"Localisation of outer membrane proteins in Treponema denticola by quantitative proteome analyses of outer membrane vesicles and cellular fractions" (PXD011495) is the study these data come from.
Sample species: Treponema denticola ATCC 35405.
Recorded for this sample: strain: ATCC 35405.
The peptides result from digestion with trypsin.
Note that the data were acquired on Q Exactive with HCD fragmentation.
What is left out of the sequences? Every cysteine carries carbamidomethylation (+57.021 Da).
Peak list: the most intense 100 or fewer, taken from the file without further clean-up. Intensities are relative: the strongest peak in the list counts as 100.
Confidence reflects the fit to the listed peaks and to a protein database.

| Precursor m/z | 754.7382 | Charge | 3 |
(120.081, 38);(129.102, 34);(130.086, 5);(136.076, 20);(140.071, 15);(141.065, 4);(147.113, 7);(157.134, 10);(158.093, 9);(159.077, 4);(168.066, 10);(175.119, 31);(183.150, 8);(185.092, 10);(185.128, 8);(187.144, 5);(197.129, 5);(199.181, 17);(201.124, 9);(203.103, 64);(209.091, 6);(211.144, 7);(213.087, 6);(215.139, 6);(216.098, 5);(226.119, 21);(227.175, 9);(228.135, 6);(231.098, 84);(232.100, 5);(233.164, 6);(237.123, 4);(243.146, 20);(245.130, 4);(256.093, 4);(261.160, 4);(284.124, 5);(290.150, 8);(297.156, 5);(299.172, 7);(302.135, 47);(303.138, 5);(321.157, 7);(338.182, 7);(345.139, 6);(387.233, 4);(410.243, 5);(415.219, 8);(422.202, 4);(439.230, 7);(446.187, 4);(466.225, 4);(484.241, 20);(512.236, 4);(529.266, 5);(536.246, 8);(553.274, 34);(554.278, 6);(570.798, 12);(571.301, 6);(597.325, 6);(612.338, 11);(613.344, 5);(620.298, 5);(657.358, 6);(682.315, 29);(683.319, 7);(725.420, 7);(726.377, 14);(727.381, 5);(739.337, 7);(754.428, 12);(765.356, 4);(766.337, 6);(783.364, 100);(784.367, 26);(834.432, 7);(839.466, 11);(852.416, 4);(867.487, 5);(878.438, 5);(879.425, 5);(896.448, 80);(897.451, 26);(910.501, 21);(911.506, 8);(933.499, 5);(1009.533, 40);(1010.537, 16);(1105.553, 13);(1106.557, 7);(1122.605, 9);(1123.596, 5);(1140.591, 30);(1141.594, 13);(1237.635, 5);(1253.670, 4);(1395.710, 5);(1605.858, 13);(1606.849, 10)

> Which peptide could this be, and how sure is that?
TEALNKPLGTDILITENTYR
Confidence in the match: 99%
Also possible: nothing close

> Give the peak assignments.
mz,ion
175.119,y1
338.182,y2
439.230,y3
553.274,y4
682.315,y5
783.364,y6
896.448,y7
1009.533,y8
1237.635,y10
1395.710,y12
1605.858,y14
231.098,b2
302.135,b3
415.219,b4
529.266,b5
657.358,b6
867.487,b8
1140.591,b11
570.798,b11++
1253.670,b12
158.093,y1-NH3
321.157,y2-NH3
422.202,y3-NH3
536.246,y4-NH3
765.356,y6-H2O
766.337,y6-NH3
878.438,y7-H2O
879.425,y7-NH3
213.087,b2-H2O
284.124,b3-H2O
512.236,b5-NH3
203.103,a2
141.065,int. GT-H2O
157.134,int. AL-CO
159.077,int. GT
183.150,int. PL-CO
185.128,int. AL
187.144,int. IT-CO
197.129,int. IT-H2O
199.181,int. IL-CO
211.144,int. PL
215.139,int. IT
216.098,int. NT
227.175,int. IL
228.135,int. LN
243.146,int. NK
299.172,int. ALN
345.139,int. TEN
446.187,int. TENT
484.241,int. PLGTD
597.325,int. PLGTDI
136.076,Imm-Y
232.100,b2 13C
303.138,b3 13C
554.278,y4 13C
571.301,b11++ 13C
683.319,y5 13C
784.367,y6 13C
897.451,y7 13C
1010.537,y8 13C
1141.594,b11 13C
1606.849,y14 13C